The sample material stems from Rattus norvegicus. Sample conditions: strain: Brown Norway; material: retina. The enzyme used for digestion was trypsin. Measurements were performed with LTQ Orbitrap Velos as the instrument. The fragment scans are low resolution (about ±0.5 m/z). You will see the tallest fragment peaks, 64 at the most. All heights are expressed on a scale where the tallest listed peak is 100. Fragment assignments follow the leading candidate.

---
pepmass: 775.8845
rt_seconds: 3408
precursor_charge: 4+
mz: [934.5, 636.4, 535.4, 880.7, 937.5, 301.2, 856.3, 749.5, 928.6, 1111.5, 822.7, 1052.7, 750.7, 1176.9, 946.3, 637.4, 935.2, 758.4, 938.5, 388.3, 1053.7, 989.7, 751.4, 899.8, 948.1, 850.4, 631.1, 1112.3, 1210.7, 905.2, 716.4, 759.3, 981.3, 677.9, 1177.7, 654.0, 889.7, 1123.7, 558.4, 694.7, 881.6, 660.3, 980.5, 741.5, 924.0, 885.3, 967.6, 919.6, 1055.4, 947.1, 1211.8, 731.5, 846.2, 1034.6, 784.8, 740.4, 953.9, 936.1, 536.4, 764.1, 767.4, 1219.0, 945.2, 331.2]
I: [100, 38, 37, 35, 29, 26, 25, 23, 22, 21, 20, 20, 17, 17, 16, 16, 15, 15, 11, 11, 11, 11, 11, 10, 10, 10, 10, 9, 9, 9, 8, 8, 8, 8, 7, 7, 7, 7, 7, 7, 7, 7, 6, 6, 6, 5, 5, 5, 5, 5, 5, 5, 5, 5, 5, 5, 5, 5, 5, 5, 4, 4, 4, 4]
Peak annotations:
| m/z | ion |
|---|---|
| 301.2 | y3 |
| 388.3 | y4 |
| 535.4 | y5 |
| 636.4 | y6 |
| 749.5 | y7 |
| 880.7 | y8 |
| 937.5 | y9 |
| 1052.7 | y10 |
| 1123.7 | y11 |
| 1210.7 | y12 |
| 846.2 | b15 2+ |
| 889.7 | b16 2+ |
| 946.3 | b17 2+ |
| 631.1 | b17 3+ |
| 989.7 | b18 2+ |
| 1111.5 | b21 2+ |
| 1176.9 | b22 2+ |
| 822.7 | b23 3+ |
| 856.3 | b24 3+ |
| 905.2 | b25 3+ |
| 934.5 | b26 3+ |
| 731.5 | y7-H2O |
| 919.6 | y9-H2O |
| 1034.6 | y10-H2O |
| 536.4 | y5 isotope |
| 637.4 | y6 isotope |
| 881.6 | y8 isotope |
| 938.5 | y9 isotope |
| 1053.7 | y10 isotope |
Candidates, best first:
1. RYRLPSNVDQSALSCSLSADGMLTFSGPK (prob. 0.99)
Mass error: -0.9 ppm; Matched intensity: 67%; Bond coverage: 12 of 28; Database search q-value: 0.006; Species: Rattus norvegicus; Order not fixed by the main ion series: R1-C15, G27-K29